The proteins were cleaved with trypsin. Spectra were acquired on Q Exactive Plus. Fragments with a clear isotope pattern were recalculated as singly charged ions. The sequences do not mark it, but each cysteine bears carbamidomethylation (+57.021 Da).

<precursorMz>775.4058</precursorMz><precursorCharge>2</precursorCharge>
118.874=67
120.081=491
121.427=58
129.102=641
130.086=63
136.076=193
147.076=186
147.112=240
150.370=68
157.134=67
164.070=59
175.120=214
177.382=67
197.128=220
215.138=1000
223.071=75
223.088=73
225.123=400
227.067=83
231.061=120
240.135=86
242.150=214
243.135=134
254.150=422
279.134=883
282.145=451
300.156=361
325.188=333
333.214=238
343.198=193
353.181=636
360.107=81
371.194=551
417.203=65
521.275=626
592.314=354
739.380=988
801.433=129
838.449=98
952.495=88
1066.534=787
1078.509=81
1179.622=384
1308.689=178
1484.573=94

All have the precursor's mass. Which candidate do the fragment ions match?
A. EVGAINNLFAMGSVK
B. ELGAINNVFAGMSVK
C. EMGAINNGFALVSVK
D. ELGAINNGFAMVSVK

The answer is B.

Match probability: 99%
What each peak is: imm F 120.081, y1-H2O 129.102, y1-NH3 130.086, y1 147.112, a2 215.138, b2-H2O 225.123, LGA internal 242.150, b2 243.135, b3-H2O 282.145, b3 300.156, y3 333.214, a4 343.198, b4-H2O 353.181, b4 371.194, y5 521.275, y6 592.314, y7 739.380, y8 838.449, y9 952.495, y10 1066.534, y11 1179.622